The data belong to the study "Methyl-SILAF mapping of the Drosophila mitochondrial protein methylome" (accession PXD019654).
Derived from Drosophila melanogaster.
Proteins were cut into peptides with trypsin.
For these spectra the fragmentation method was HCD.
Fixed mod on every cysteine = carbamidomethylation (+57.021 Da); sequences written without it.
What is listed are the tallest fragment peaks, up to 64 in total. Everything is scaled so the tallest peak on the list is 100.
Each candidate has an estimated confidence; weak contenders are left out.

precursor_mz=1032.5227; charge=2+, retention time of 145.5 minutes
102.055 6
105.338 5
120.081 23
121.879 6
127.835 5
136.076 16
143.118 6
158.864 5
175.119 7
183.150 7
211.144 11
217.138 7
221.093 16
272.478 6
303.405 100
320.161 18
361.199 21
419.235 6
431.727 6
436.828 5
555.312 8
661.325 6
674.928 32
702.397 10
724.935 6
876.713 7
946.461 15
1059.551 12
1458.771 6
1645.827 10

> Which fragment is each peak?
102.055: E immonium
136.076: Y immonium
175.119: y1
221.093: b2
320.161: b3
361.199: y2
419.235: b4
702.397: y5
946.461: y7
1059.551: y8
1645.827: y13

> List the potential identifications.
YGVVSQEELLEDLLDWR [0.99]

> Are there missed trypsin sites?
No site was missed.

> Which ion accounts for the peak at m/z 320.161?
m/z 320.161 is labelled b3, which refers to the first 3 residues (YGV), charge 1+.

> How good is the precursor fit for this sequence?
The deviation from the calculated m/z of 1032.5178 is +4.7 ppm.